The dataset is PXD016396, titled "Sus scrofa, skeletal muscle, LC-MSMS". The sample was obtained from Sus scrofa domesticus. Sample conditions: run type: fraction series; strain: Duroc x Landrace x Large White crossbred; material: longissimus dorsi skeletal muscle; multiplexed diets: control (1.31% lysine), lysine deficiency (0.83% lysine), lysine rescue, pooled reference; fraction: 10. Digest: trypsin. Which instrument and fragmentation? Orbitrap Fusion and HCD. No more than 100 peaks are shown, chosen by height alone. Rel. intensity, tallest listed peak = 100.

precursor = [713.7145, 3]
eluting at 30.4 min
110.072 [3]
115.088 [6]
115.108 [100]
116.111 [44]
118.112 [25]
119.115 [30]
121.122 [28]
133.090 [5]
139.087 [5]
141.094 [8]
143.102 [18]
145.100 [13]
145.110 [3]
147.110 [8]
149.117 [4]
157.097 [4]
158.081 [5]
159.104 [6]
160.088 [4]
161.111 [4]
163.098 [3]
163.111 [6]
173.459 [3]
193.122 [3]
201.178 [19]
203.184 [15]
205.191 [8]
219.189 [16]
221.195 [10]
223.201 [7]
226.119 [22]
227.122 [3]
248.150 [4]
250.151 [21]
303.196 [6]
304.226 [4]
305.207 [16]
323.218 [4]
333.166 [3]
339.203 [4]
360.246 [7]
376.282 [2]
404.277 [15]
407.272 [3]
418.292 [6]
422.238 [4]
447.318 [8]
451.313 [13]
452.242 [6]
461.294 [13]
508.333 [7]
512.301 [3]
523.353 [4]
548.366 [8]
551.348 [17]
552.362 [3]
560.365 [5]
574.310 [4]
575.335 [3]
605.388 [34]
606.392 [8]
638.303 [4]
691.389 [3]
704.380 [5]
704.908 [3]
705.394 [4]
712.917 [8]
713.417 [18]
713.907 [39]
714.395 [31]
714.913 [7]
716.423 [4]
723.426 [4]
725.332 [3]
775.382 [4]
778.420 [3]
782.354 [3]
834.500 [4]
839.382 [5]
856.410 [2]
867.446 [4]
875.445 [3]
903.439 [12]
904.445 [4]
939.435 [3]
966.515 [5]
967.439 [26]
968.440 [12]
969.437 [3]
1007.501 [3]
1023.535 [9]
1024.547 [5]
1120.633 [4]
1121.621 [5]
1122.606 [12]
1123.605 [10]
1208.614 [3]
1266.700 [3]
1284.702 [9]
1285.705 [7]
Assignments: 451.313: y1+ +K[iTRAQ8plex] | 508.333: y2+ +G | 605.388: y3+ +P | 303.196: y3++ | 452.242: b1+ +[iTRAQ8plex]-M[Oxidation] | 638.303: b3+ +AD | 725.332: b4+ +S | 782.354: b5+ +G | 839.382: b6+ +G | 967.439: b7+ +Q | 716.423: y4-NH3+ | 574.310: b3-CH4SO+ | 775.382: b6-CH4SO+ | 903.439: b7-CH4SO+ | 939.435: a7+ | 305.207: whole tag | 115.108: reporter ion | 116.111: reporter ion | 118.112: reporter ion | 119.115: reporter ion | 121.122: reporter ion | 606.392: y3+ M+1 | 904.445: b7-CH4SO+ M+1 | 968.440: b7+ M+1 | 969.437: b7+ M+2
Call: [iTRAQ8plex]-M[Oxidation]ADSGGQPQLTQPGK[iTRAQ8plex] - 0.99
Mods: an iTRAQ 8-plex tag on the N-terminus, oxidation on M1 and an iTRAQ 8-plex tag on K15
Theoretical neutral mass: 2138.1251 Da
Error: -1.6 ppm
Cleavages seen: 9 of 14